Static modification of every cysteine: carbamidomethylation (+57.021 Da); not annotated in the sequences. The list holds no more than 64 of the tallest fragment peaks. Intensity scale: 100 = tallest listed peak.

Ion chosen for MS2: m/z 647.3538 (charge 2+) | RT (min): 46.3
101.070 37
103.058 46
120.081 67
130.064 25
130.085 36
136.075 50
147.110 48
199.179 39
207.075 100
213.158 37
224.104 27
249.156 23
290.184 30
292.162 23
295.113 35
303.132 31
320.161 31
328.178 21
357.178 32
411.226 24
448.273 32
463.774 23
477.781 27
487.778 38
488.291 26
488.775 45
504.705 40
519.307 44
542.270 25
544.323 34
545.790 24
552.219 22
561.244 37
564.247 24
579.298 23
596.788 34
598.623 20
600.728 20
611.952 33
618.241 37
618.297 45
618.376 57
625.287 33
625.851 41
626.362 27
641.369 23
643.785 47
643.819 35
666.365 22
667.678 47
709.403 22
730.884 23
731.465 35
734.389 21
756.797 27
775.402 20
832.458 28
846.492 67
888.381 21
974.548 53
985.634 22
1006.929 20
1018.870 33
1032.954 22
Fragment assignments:
| m/z | ion |
|---|---|
| 207.08 | b1 |
| 846.49 | y8 |
| 618.38 | y6 |
| 974.55 | y9 |
| 136.08 | imm Y |
| 147.11 | y1 |
| 519.31 | y5 |
| 487.78 | y9²⁺ |
| 101.07 | imm Q |
| 130.09 | y1-NH3 |
| 731.47 | y7 |
| 544.32 | y10²⁺ |
| 357.18 | int. IQD |
| 448.27 | y4 |
| 320.16 | b2 |
| 292.16 | a2 |
| 775.40 | b6 |
Possible peptides: {"[+43.0058]-YIQDIVASTLK": "85%", "none of these": "15%"}
Mass error: -3.5 ppm
Bonds covered: 8 of 10
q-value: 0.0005
Protein match: Aldehyde oxidase (AOX1, Q06278)
Position in protein: 780-790
Protein's organism: Homo sapiens
Order taken from the database: S8-L10

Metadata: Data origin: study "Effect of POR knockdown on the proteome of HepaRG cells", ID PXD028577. Material from Homo sapiens was analysed. Recorded for this sample: strain: HepaRG; material: differentiated HepaRG cells; genotype: vector control. The peptides come from proteins digested with trypsin. Mass spectrometer used: 6550 iFunnel Q-TOF LC/MS.